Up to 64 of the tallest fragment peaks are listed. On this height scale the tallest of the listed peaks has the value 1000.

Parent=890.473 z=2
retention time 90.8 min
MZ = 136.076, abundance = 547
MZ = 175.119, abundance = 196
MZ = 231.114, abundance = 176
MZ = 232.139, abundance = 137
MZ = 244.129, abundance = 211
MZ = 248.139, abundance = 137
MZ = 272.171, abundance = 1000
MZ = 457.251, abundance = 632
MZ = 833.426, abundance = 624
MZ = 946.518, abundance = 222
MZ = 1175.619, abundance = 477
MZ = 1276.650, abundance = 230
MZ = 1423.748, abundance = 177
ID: SVGLFTTQIYGGVPQGR (confident)
Modifications: none
Formula: C80H126N22O24
Share of listed intensity explained: 72%
Backbone bonds with an ion: 9 of 16
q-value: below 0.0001
Measured neutral mass: 1778.931 Da
Order not shown by the fragments: S1-G3, T7-Q8, Y10-V13, P14-Q15
Ion assignments:
| m/z | ion |
|---|---|
| 136.076 | Imm-Y |
| 175.119 | y1 |
| 232.139 | y2 |
| 244.129 | b3 |
| 457.251 | y4 |
| 833.426 | y8 |
| 946.518 | y9 |
| 1175.619 | y11 |
| 1276.650 | y12 |
| 1423.748 | y13 |

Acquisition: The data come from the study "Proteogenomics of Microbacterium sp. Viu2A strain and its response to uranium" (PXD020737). Biological source: Microbacterium sp. The sample: strain: Viu2A. Digestion of the proteins employed trypsin. MS instrument: Q Exactive HF.